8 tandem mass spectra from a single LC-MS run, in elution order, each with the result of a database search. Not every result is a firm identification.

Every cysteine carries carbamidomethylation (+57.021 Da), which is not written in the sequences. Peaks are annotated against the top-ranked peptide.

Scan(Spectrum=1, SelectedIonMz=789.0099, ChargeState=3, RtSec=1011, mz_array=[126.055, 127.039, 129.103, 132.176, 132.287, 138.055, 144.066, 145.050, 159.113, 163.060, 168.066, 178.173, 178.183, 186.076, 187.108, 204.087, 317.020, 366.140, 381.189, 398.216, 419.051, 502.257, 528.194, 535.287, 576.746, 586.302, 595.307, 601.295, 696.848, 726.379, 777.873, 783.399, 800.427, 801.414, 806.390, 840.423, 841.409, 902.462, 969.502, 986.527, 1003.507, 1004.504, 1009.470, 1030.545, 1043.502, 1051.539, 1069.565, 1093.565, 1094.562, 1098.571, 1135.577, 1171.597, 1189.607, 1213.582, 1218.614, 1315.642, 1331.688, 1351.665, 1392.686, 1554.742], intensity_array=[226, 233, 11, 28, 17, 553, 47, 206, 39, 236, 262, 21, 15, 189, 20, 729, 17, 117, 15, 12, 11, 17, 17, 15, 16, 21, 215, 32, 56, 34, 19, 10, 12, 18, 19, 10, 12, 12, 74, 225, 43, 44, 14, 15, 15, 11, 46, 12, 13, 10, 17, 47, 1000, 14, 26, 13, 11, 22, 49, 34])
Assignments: 129.103 -> y1-18, 138.055 -> oxonium HexNAc fragment, 144.066 -> oxonium HexNAc fragment, 159.113 -> a2, 168.066 -> oxonium HexNAc-2H2O, 186.076 -> oxonium HexNAc-H2O, 187.108 -> b2, 204.087 -> oxonium HexNAc, 366.140 -> oxonium HexHexNAc, 381.189 -> y3-17, 398.216 -> y3, 528.194 -> oxonium Hex2HexNAc, 595.307 -> Y1^2, 696.848 -> Y2^2, 726.379 -> b7, 777.873 -> Y3^2, 783.399 -> y7-17, 800.427 -> y7, 840.423 -> b8, 986.527 -> Y0, 1189.607 -> Y1, 1392.686 -> Y2, 1554.742 -> Y3
Sequence: SVTTSLHN(+1378.48)K
Confidence: 0.90
Alternatives: none close
Formula: C93H157N15O55
Calculated mass: 2363.9949 Da
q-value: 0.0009

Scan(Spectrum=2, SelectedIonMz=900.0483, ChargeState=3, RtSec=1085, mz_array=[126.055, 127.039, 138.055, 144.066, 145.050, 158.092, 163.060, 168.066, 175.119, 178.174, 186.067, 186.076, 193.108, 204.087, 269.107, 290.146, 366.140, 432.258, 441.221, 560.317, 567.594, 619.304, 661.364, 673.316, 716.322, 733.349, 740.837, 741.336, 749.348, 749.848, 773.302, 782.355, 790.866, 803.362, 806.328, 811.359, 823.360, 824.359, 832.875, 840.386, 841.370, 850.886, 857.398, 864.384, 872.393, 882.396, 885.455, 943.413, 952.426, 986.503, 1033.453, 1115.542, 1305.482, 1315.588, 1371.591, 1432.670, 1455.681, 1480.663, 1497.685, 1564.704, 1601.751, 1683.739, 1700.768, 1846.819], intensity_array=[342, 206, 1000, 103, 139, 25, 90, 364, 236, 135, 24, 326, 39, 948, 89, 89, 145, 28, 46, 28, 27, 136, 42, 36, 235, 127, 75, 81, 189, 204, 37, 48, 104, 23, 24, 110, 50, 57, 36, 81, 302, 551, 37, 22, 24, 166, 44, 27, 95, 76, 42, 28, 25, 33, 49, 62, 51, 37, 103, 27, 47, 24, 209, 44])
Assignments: 138.055 -> oxonium HexNAc fragment, 144.066 -> oxonium HexNAc fragment, 158.092 -> y1-17, 168.066 -> oxonium HexNAc-2H2O, 175.119 -> y1, 186.076 -> oxonium HexNAc-H2O, 204.087 -> oxonium HexNAc, 269.107 -> b2, 366.140 -> oxonium HexHexNAc, 432.258 -> y4, 560.317 -> y5, 567.594 -> Y1^3, 661.364 -> y6, 749.348 -> Y0^2, 749.848 -> Y0^2 13C, 850.886 -> Y1^2, 885.455 -> y8, 952.426 -> Y2^2, 986.503 -> y9, 1033.453 -> Y3^2, 1115.542 -> y10, 1497.685 -> Y0, 1700.768 -> Y1, 1846.819 -> Y1+Fuc
Sequence: HMN(+1200.43)ETSHTQGSLR
Confidence: 0.90
Alternatives: none close
Formula: C105H172N24O56S
Calculated mass: 2697.1070 Da
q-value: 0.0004

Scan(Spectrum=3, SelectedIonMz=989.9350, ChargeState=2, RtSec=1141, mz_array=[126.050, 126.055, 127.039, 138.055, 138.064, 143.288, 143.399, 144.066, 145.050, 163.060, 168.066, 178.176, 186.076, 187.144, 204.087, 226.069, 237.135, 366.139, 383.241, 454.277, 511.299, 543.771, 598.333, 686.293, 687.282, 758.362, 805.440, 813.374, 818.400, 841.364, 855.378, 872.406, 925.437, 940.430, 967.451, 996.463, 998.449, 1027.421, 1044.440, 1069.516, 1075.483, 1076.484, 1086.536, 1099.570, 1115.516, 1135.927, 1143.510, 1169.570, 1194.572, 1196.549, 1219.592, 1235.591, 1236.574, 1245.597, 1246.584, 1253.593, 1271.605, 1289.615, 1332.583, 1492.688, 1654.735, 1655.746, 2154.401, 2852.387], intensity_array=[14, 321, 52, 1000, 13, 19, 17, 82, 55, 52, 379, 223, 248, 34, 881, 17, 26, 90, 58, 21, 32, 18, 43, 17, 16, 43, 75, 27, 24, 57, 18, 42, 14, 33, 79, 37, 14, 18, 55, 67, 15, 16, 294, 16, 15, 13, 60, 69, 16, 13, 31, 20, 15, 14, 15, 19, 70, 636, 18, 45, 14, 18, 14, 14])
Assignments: 138.055 -> oxonium HexNAc fragment, 144.066 -> oxonium HexNAc fragment, 168.066 -> oxonium HexNAc-2H2O, 186.076 -> oxonium HexNAc-H2O, 187.144 -> a2, 204.087 -> oxonium HexNAc, 237.135 -> internal HV, 366.139 -> oxonium HexHexNAc, 383.241 -> y3, 454.277 -> y4, 511.299 -> y5, 543.771 -> Y0^2, 598.333 -> y6, 686.293 -> b7-18, 687.282 -> b7-17, 758.362 -> y7, 813.374 -> a8, 841.364 -> b8, 855.378 -> y8-17, 872.406 -> y8, 940.430 -> b9, 1086.536 -> Y0, 1289.615 -> Y1, 1492.688 -> Y2
Sequence: TLN(+892.32)CSGAHVK
Confidence: 0.90
Alternatives: none close
Formula: C78H131N17O40S
Calculated mass: 1977.8460 Da
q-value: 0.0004

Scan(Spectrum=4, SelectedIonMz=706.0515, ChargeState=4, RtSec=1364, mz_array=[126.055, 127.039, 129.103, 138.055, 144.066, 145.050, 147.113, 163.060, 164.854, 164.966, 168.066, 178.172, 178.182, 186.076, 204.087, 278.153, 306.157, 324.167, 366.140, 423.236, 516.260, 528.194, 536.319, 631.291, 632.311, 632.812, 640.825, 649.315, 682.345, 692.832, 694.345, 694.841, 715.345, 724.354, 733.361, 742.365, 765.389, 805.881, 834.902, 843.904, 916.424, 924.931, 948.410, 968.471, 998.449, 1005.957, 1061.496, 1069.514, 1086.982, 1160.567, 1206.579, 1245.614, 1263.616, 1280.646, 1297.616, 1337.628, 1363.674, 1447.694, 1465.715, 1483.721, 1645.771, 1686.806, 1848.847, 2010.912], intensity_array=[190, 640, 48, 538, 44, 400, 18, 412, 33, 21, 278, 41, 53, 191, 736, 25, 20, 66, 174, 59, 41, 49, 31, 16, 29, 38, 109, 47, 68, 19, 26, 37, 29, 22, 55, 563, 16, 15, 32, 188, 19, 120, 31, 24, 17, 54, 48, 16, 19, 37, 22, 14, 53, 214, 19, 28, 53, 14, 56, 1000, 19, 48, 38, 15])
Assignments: 129.103 -> y1-18, 138.055 -> oxonium HexNAc fragment, 144.066 -> oxonium HexNAc fragment, 147.113 -> y1, 168.066 -> oxonium HexNAc-2H2O, 186.076 -> oxonium HexNAc-H2O, 204.087 -> oxonium HexNAc, 278.153 -> y2, 306.157 -> b3-18, 324.167 -> b3, 366.140 -> oxonium HexHexNAc, 423.236 -> b4, 516.260 -> y4, 528.194 -> oxonium Hex2HexNAc, 536.319 -> b5, 631.291 -> y5, 640.825 -> Y0^2, 742.365 -> Y1^2, 765.389 -> b7, 843.904 -> Y2^2, 924.931 -> Y3^2, 1005.957 -> Y4^2, 1086.982 -> Y5^2, 1280.646 -> Y0, 1483.721 -> Y1, 1686.806 -> Y2, 1848.847 -> Y3, 2010.912 -> Y4
Sequence: VSHVLN(+1540.53)DTHMK
Confidence: 0.90
Alternatives: none close
Formula: C112H185N19O62S
Calculated mass: 2820.1628 Da
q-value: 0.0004

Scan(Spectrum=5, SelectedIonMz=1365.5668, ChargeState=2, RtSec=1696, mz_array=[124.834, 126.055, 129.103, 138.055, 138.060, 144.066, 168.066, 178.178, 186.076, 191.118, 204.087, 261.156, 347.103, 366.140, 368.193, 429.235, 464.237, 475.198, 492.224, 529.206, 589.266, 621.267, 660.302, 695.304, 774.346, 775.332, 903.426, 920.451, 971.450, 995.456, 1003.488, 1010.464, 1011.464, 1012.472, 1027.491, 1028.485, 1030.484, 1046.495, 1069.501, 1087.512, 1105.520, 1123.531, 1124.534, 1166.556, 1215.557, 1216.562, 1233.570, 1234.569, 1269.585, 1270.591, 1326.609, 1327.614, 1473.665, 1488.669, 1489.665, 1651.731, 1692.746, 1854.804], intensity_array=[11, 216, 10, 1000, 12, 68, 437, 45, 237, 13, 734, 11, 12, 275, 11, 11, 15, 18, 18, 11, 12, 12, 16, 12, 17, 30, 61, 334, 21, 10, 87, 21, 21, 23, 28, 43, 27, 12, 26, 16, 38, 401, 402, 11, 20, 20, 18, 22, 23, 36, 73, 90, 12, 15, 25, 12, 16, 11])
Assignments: 129.103 -> y1-18, 138.055 -> oxonium HexNAc fragment, 144.066 -> oxonium HexNAc fragment, 168.066 -> oxonium HexNAc-2H2O, 186.076 -> oxonium HexNAc-H2O, 204.087 -> oxonium HexNAc, 261.156 -> y2, 366.140 -> oxonium HexHexNAc, 429.235 -> b4, 475.198 -> y4-17, 492.224 -> y4, 589.266 -> b5, 621.267 -> y5, 660.302 -> b6, 774.346 -> b7, 920.451 -> Y0, 1123.531 -> Y1, 1124.534 -> Y1 13C, 1269.585 -> Y1+Fuc, 1270.591 -> Y1+Fuc 13C, 1326.609 -> Y2, 1327.614 -> Y2 13C, 1488.669 -> Y3, 1489.665 -> Y3 13C
Sequence: LSVECAN(+1809.67)K
Confidence: 0.90
Alternatives: none close
Formula: C107H180N16O63S
Calculated mass: 2729.1094 Da
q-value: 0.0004

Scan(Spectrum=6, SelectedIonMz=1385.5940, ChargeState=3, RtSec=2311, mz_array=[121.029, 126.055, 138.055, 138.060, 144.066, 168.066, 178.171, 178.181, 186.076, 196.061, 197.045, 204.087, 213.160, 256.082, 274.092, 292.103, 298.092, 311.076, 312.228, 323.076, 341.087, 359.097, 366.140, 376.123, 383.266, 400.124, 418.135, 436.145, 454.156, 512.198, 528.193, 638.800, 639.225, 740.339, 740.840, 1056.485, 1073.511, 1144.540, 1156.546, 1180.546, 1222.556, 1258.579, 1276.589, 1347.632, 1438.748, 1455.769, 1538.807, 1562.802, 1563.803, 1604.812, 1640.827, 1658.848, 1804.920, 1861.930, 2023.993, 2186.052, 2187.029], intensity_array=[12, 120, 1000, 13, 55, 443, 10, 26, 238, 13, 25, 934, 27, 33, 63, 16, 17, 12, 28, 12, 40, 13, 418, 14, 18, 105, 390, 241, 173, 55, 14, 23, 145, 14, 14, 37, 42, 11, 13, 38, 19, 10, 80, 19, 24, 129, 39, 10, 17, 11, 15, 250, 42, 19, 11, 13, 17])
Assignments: 138.055 -> oxonium HexNAc fragment, 144.066 -> oxonium HexNAc fragment, 168.066 -> oxonium HexNAc-2H2O, 186.076 -> oxonium HexNAc-H2O, 204.087 -> oxonium HexNAc, 213.160 -> b2, 274.092 -> oxonium NeuAc-H2O, 292.103 -> oxonium NeuAc, 312.228 -> b3, 366.140 -> oxonium HexHexNAc, 383.266 -> b4, 528.193 -> oxonium Hex2HexNAc, 1056.485 -> y10-17, 1073.511 -> y10, 1144.540 -> y11, 1455.769 -> Y0, 1658.848 -> Y1, 1861.930 -> Y2, 2023.993 -> Y3, 2186.052 -> Y4
Sequence: VLVAPPSEEANTTK carrying about 2699 Da of N-glycan of unsettled composition
Confidence: 0.90
Alternatives: none close

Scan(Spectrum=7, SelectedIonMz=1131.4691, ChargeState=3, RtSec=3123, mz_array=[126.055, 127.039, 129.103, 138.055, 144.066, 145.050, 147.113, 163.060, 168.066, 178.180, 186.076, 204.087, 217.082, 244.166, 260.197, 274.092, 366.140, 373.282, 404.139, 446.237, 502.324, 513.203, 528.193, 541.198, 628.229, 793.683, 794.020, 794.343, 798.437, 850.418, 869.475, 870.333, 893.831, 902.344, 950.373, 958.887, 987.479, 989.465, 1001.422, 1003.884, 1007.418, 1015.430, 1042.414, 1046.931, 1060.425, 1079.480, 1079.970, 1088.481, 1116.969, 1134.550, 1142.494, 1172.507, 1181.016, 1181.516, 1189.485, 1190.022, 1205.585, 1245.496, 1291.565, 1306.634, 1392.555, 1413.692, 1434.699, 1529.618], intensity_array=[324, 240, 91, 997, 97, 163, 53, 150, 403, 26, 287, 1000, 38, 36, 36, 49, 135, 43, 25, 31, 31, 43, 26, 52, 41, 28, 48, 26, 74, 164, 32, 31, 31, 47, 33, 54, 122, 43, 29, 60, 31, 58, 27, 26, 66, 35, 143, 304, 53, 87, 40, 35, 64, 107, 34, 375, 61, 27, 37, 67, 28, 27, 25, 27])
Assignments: 129.103 -> y1-18, 138.055 -> oxonium HexNAc fragment, 144.066 -> oxonium HexNAc fragment, 147.113 -> y1, 168.066 -> oxonium HexNAc-2H2O, 186.076 -> oxonium HexNAc-H2O, 204.087 -> oxonium HexNAc, 260.197 -> y2, 366.140 -> oxonium HexHexNAc, 373.282 -> y3, 404.139 -> b3, 502.324 -> y4, 513.203 -> b9-17^2, 528.193 -> oxonium Hex2HexNAc, 541.198 -> b4, 628.229 -> b5, 793.683 -> Y1^3, 794.020 -> Y1^3 13C, 850.418 -> y7, 870.333 -> b7, 893.831 -> b15-17^2, 902.344 -> b15^2, 950.373 -> b16-17^2, 958.887 -> b16^2, 987.479 -> y8, 1015.430 -> b17^2, 1042.414 -> b9, 1088.481 -> Y0^2, 1134.550 -> y9, 1189.485 -> b10, 1190.022 -> Y1^2, 1205.585 -> y10, 1291.565 -> Y2^2, 1306.634 -> y11, 1434.699 -> y12
Sequence: WGCHSNQTAFHGCMELLK, glycosylated (about 1216 Da of glycan, composition uncertain)
Confidence: 0.90
Alternatives: none close

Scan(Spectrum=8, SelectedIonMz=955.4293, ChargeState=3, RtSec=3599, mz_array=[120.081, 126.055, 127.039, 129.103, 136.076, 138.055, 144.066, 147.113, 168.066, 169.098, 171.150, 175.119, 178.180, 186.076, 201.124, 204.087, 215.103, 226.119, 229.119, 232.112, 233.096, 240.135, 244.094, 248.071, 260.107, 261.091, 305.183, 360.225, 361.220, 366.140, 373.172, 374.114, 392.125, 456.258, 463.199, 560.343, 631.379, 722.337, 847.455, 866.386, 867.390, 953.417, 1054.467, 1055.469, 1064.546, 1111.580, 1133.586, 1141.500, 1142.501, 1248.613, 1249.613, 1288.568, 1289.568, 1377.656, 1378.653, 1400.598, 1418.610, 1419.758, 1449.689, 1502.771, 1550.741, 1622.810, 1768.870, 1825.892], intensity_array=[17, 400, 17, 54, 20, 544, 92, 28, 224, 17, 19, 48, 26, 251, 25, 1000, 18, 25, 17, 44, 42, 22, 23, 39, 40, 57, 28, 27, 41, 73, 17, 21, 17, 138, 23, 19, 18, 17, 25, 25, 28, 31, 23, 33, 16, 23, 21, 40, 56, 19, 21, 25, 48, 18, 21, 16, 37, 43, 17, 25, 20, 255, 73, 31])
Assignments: none made
Sequence: not identified

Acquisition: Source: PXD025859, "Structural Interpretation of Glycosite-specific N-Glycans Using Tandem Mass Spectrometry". The sample: organism: Mus musculus; material: brain; treatment: untreated; extract: MAX glycopeptide enrichment. Digestion of the proteins employed trypsin. Instrument and fragmentation method: Orbitrap Fusion Lumos, HCD.